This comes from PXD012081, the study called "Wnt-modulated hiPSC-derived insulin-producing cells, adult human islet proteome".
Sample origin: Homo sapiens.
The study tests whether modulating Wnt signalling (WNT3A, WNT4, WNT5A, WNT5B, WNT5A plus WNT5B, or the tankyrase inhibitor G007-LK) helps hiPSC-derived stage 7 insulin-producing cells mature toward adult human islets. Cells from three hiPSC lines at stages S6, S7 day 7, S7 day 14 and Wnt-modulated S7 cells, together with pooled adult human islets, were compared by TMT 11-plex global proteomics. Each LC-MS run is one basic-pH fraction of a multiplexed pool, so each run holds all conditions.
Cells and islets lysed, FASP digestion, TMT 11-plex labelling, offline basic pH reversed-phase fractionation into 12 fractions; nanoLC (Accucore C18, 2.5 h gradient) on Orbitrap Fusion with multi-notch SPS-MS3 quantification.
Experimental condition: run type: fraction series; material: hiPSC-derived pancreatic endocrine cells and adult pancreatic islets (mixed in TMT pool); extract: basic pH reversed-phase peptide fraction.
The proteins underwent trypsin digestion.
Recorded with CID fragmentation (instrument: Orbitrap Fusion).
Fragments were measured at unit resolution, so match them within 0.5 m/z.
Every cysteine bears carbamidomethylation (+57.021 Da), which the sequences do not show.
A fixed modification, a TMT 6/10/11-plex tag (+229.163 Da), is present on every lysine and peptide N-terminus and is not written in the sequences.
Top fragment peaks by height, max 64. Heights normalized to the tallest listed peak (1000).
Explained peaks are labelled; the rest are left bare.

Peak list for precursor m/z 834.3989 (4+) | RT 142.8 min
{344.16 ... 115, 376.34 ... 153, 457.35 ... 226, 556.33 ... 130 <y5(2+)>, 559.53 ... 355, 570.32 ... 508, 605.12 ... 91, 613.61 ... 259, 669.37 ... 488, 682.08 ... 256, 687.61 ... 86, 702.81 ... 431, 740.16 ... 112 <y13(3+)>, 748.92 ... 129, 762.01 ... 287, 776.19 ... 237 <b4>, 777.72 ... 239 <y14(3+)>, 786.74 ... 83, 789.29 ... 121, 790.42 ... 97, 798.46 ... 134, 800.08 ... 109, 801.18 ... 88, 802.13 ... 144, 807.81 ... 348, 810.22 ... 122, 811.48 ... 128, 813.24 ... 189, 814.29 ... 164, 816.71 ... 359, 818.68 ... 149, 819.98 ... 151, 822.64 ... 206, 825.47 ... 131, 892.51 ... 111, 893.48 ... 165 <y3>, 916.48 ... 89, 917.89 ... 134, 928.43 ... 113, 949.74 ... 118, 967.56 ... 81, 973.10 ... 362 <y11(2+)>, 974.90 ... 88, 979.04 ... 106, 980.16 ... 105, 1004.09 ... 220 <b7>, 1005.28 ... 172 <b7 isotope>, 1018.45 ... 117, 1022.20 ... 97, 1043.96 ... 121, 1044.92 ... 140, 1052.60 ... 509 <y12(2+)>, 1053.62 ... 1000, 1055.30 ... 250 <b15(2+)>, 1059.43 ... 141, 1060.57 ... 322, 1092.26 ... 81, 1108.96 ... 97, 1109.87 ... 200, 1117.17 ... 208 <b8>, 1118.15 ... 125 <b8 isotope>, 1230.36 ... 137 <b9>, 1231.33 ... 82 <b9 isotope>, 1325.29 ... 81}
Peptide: WCAEGGNLICCDFCHNAFCKK, 99%
Modifications: only the fixed ones
Chemical formula: C135[13C]12H223N36[15N]3O39S5
Calculated mass: 3333.5583 Da
Precursor error: +2.5 ppm
Intensity explained: 24%
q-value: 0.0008